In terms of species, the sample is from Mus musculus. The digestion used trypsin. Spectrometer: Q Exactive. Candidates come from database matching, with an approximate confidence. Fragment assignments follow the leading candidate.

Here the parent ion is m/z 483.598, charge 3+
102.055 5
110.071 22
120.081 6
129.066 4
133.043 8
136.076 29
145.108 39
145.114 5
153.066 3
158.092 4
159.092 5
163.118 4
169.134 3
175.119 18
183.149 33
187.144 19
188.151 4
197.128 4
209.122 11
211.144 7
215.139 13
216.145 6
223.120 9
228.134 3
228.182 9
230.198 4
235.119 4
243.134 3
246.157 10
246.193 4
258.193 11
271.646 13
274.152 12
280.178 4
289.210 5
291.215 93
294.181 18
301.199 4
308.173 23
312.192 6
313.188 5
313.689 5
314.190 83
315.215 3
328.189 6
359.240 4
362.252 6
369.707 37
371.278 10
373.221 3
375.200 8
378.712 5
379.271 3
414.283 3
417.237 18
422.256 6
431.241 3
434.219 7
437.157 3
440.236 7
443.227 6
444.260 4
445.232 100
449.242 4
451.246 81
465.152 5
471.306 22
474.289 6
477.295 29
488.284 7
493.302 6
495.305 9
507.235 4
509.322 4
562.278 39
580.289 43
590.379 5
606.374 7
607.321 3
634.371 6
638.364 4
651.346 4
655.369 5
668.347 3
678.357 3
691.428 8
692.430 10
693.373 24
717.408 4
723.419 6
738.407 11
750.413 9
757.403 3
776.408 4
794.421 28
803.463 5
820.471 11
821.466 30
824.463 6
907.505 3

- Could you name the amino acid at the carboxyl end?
  K (lysine).

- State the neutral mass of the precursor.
  Evaluating 3 × (m/z − 1.00728) gives 1447.772 Da.

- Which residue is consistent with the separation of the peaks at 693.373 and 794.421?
  Gap 101.048: threonine (T), residue mass 101.048.

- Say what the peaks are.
  291.215 [y1] | 451.246 [y2] | 580.289 [y3] | 693.373 [y4] | 794.421 [y5] | 907.505 [y6] | 308.173 [b1] | 445.232 [b2] | 223.120 [b2(2+)] | 271.646 [b3(2+)] | 655.369 [b4] | 328.189 [b4(2+)] | 378.712 [b5(2+)] | 434.219 [y2-17] | 562.278 [y3-18] | 776.408 [y5-18] | 738.407 [b5-18] | 369.707 [b5-18(2+)] | 280.178 [a1] | 417.237 [a2] | 183.149 [int. PL-28] | 187.144 [int. LT-28] | 197.128 [int. LT-18] | 211.144 [int. PL] | 215.139 [int. LT] | 235.119 [int. HP] | 243.134 [int. LE] | 294.181 [int. PLT-18] | 312.192 [int. PLT] | 102.055 [imm. E] | 110.071 [imm. H] | 133.043 [imm. C(cam)] | 136.076 [imm. Y] | 145.108 [tag ion]

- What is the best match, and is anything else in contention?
  (+144.10)-YHPLTLEC(+57.02)K(+144.10)
Assignment confidence: 0.99

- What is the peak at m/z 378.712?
  That peak, m/z 378.712, is b5(2+): the first 5 residues (YHPLT), charge 2+.

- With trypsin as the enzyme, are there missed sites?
  No site was missed.

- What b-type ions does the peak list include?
  b1, b2, b3, b4 and b5.

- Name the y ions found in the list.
  y1, y2, y3, y4, y5 and y6.